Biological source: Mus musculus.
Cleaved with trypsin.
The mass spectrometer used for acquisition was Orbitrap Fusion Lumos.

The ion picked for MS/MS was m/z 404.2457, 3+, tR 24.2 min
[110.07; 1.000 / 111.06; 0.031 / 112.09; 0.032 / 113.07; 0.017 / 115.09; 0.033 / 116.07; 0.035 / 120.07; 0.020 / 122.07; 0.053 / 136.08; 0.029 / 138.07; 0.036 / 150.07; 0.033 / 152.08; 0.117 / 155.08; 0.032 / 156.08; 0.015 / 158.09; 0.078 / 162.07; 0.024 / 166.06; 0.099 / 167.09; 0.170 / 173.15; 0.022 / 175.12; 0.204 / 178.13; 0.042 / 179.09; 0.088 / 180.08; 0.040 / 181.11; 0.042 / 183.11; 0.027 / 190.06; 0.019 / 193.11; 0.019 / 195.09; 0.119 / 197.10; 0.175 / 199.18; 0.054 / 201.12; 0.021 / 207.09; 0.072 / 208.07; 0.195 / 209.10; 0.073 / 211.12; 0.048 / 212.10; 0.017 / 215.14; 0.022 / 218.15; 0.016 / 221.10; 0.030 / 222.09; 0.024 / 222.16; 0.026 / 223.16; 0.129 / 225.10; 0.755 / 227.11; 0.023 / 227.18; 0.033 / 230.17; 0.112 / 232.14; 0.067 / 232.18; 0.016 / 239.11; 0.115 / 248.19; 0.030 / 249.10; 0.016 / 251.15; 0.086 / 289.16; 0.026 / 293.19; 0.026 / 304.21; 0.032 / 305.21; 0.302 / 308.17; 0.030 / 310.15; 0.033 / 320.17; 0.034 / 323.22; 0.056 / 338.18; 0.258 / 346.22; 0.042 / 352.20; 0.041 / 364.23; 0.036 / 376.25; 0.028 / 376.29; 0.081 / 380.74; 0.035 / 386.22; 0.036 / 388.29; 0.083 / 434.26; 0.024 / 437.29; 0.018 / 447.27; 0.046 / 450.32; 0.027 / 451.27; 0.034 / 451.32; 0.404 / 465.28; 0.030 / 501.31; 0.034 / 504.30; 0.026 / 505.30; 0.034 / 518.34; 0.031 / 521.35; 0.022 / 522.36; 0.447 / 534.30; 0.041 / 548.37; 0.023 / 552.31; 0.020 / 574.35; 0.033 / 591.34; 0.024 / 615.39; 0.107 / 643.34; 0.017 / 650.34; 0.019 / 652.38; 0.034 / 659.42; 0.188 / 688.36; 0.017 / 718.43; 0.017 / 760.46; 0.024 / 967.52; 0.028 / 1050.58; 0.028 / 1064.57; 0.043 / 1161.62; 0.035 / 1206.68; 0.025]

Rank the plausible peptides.
SHILTHAK[TMTpro] - 0.99

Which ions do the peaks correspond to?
{"110.07": "imm H", "225.10": "b2+", "522.36": "y2+", "451.32": "y1+", "305.21": "cleaved tag", "338.18": "b3+", "659.42": "y3+", "197.10": "a2+", "223.16": "internal HI-CO", "239.11": "internal TH", "251.15": "internal HI", "209.10": "internal HA", "207.09": "b2-H2O+", "199.18": "internal IL-CO", "211.12": "internal TH-CO", "181.11": "internal HA-CO", "534.30": "b5-H2O+", "352.20": "internal LTH", "364.23": "internal HIL", "380.74": "y4++", "320.17": "b3-H2O+", "451.27": "b4+", "227.18": "internal IL", "310.15": "internal THA", "465.28": "internal HILT", "221.10": "internal TH-H2O", "760.46": "y4+", "215.14": "internal LT", "552.31": "b5+"}

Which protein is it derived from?
Transcriptional repressor protein YY1 (Yy1, Q00899), residues 402 to 409.

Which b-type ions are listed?
b2, b3, b4 and b5.